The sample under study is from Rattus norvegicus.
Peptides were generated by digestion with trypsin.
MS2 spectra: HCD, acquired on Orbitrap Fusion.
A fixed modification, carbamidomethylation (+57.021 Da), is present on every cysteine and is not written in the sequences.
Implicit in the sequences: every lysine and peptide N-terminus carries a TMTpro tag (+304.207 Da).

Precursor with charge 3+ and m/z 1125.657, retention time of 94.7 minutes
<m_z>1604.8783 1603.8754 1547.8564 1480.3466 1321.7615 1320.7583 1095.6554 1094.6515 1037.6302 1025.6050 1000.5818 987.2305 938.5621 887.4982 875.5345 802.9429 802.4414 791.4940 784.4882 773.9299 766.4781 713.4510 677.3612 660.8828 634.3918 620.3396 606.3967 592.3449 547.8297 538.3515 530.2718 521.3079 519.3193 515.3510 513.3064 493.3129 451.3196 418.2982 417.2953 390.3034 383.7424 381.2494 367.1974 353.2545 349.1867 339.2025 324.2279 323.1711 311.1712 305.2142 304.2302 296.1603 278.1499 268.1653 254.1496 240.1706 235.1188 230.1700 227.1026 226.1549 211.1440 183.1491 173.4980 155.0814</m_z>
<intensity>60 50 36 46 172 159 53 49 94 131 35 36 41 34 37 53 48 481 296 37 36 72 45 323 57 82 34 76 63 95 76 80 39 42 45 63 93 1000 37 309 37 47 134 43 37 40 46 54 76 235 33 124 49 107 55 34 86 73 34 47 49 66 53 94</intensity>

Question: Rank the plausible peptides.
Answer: LPPTAPGVGPLLLQLGPEPPTPHPGVSK
Posterior probability: 0.99
Alternative assignments: nothing close

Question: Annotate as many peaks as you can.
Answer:
mz,ion
418.2982,b1
791.4940,y5
660.8828,y10²⁺
390.3034,a1
784.4882,b5
305.2142,cleaved tag
1321.7615,y10+i
1320.7583,y10
367.1974,PPTA internal
1025.6050,y7
296.1603,PPT internal
268.1653,GPL internal
538.3515,y2
155.0814,PG internal
1037.6302,b8
451.3196,y1
235.1188,PH internal
521.3079,PGVGPL internal
530.2718,PPTPH internal
311.1712,PGVG internal
713.4510,b4
183.1491,PL-CO internal
1604.8783,y13+i
254.1496,PGV internal
1095.6554,b9+i
802.9429,y13²⁺+i
1603.8754,y13
1094.6515,b9
211.1440,PL internal
278.1499,PPT-H2O internal
802.4414,y13²⁺
381.2494,GPLL internal
324.2279,PLL internal
513.3064,y7²⁺
515.3510,b2
938.5621,b7
773.9299,y12²⁺
766.4781,b5-H2O
227.1026,PE internal

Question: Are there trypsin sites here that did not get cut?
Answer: No missed cleavages.